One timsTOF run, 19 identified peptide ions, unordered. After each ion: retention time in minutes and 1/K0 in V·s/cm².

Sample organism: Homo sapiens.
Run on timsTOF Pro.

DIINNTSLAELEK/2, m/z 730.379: 65.2 min, 1/K0 0.997
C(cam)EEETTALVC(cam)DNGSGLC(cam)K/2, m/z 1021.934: 55.4 min, 1/K0 1.167
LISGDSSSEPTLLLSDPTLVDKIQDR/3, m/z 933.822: 81.1 min, 1/K0 1.024
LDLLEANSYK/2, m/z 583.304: 54.0 min, 1/K0 0.912
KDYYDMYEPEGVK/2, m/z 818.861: 45.3 min, 1/K0 1.083
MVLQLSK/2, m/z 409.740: 40.3 min, 1/K0 0.774
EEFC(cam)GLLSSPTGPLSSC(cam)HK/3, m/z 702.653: 63.0 min, 1/K0 0.932
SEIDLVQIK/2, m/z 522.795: 54.6 min, 1/K0 0.871
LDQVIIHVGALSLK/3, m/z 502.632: 69.3 min, 1/K0 0.792
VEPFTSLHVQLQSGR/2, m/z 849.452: 57.7 min, 1/K0 1.094
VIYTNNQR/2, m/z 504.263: 16.0 min, 1/K0 0.840
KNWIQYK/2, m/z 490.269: 27.2 min, 1/K0 0.832
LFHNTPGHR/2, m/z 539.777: 4.7 min, 1/K0 0.867
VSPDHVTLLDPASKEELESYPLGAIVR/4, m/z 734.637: 80.3 min, 1/K0 1.028
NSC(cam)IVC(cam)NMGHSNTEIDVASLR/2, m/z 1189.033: 56.2 min, 1/K0 1.259
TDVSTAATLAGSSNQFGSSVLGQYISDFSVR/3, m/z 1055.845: 101.8 min, 1/K0 1.080
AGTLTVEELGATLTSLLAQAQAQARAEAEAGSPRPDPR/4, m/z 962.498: 110.1 min, 1/K0 0.950
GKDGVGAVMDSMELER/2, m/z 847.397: 54.7 min, 1/K0 1.063
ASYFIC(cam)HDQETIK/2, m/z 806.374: 39.1 min, 1/K0 1.083